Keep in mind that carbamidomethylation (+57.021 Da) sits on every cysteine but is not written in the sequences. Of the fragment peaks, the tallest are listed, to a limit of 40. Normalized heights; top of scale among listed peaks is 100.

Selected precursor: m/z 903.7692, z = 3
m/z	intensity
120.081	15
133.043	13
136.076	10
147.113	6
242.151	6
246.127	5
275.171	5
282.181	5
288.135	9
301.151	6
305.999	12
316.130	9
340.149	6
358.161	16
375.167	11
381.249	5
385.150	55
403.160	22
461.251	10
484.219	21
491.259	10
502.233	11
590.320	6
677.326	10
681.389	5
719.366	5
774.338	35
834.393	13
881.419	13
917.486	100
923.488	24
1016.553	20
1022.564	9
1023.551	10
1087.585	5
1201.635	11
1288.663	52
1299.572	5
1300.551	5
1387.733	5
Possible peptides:
#1 ELDIPLIM[Oxidation]IDTTFNNEDEVTQSR (90%)
Calculated mass: 2708.2851 Da; Error: +0.3 ppm; Share of listed intensity explained: 17%; Bond coverage: 6 of 22; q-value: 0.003; Observed mass: 2708.286 Da
Matched peaks:
120.081	15	immonium F
133.043	13	unassigned
136.076	10	unassigned
147.113	6	unassigned
242.151	6	unassigned
246.127	5	unassigned
275.171	5	unassigned
282.181	5	unassigned
288.135	9	unassigned
301.151	6	unassigned
305.999	12	unassigned
316.130	9	unassigned
340.149	6	b3-H2O
358.161	16	b3
375.167	11	unassigned
381.249	5	unassigned
385.150	55	unassigned
403.160	22	unassigned
461.251	10	unassigned
484.219	21	unassigned
491.259	10	y4
502.233	11	unassigned
590.320	6	y5
677.326	10	unassigned
681.389	5	b6
719.366	5	y6
774.338	35	unassigned
834.393	13	y7
881.419	13	unassigned
917.486	100	unassigned
923.488	24	b8-H2O
1016.553	20	unassigned
1022.564	9	unassigned
1023.551	10	unassigned
1087.585	5	unassigned
1201.635	11	unassigned
1288.663	52	unassigned
1299.572	5	unassigned
1300.551	5	unassigned
1387.733	5	unassigned

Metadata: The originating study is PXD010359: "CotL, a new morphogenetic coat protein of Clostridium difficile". The sample was taken from Clostridioides difficile 630. Recorded for this sample: strain: 630; material: spores; extract: total spore proteins, urea 8 M. Enzyme used for proteolysis: trypsin. Measured on Q Exactive HF (HCD).